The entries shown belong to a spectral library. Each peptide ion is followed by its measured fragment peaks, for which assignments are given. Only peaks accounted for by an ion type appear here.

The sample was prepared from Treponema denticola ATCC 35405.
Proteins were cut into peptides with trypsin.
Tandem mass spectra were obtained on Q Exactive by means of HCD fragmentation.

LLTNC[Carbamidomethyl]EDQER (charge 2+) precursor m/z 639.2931
133.043 12 imm C(cam)
158.092 13 y_1-NH3
175.119 67 y_1
187.145 9 int LT-CO
199.181 100 a_2
215.139 8 int LT
216.098 17 int TN
227.175 39 b_2
287.136 6 y_2-NH3
304.162 13 y_2
415.192 11 y_3-NH3
432.220 63 y_3
547.247 39 y_4
658.282 8 y_5-H2O
676.290 33 y_5
819.296 7 y_6-NH3
836.320 55 y_6
933.338 19 y_7-NH3
950.364 46 y_7
1034.388 11 y_8-NH3
1051.413 94 y_8
1164.493 8 y_9
How sure: very strong